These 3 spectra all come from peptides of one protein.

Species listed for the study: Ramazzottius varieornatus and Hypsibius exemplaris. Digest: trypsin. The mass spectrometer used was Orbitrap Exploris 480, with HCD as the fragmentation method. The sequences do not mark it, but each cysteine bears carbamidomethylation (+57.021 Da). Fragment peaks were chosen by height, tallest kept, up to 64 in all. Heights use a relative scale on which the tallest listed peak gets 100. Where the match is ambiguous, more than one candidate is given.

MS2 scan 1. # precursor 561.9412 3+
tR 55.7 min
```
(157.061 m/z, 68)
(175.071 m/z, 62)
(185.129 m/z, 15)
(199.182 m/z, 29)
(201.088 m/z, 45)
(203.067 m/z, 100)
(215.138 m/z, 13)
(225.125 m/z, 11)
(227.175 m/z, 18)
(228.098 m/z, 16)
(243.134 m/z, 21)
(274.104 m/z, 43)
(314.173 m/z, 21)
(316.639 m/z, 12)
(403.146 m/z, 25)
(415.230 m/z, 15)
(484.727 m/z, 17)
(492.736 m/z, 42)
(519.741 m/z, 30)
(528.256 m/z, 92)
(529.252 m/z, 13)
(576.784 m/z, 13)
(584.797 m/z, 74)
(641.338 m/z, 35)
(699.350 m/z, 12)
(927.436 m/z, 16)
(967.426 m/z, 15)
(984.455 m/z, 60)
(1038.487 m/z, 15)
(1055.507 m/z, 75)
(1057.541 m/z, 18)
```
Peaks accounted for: 415.23: y4, 927.44: y8, 492.74: y9++ +G, 1055.51: y10 +A, 528.26: y10++, 584.80: y11++ +L, 641.34: y12++ +L, 203.07: b2 +SD, 274.10: b3 +A, 403.15: b4 +E, 519.74: y10-NH3++, 175.07: a2, 185.13: internal LA, 199.18: internal LL-CO, 201.09: internal AE, 215.14: internal EL-CO, 225.13: internal EL-H2O, 227.18: internal LL, 243.13: internal EL, 314.17: internal AEL
Proposed peptide: SDAELLAGNNHFNGPK
Match confidence: 99%
Lower-ranked matches: none

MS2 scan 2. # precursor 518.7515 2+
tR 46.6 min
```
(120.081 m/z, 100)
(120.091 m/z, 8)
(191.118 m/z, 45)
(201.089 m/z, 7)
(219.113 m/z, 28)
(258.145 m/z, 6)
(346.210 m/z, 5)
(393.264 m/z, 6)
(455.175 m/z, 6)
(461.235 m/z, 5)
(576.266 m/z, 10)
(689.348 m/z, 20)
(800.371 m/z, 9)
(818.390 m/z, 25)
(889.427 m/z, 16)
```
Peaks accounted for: 346.21: y3 +AQK, 689.35: y6 +LDD, 818.39: y7 +E, 889.43: y8 +A, 219.11: b2 +FA, 461.24: b4 +EL, 576.27: b5 +D, 258.15: y2-NH3, 191.12: a2, 201.09: internal AE, 120.08: imm(F)
Proposed peptide: FAELDDAQK
Match confidence: 99%
Lower-ranked matches: none

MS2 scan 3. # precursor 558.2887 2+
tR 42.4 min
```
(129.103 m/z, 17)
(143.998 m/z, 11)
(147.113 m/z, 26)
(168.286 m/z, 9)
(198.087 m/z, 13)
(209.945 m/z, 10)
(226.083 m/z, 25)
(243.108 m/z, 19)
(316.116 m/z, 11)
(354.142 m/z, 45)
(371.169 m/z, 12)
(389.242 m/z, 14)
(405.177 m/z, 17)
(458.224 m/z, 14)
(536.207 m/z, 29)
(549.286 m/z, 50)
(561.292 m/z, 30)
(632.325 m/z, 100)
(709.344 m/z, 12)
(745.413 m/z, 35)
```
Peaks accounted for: 147.11: y1 +K, 389.24: y3 +LE, 561.29: y5 +GD, 632.33: y6 +A, 745.41: y7 +I, 243.11: b2 +QN, 371.17: b3 +Q, 129.10: y1-H2O, 226.08: b2-NH3, 354.14: b3-NH3, 549.29: prec-H2O++
Proposed peptide: QNQIAGDLEK
Match confidence: 99%
Lower-ranked matches: none

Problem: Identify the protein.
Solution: Spectrin beta chain, non-erythrocytic 5 (BV898_18576, A0A9X6NHU7, Hypsibius exemplaris).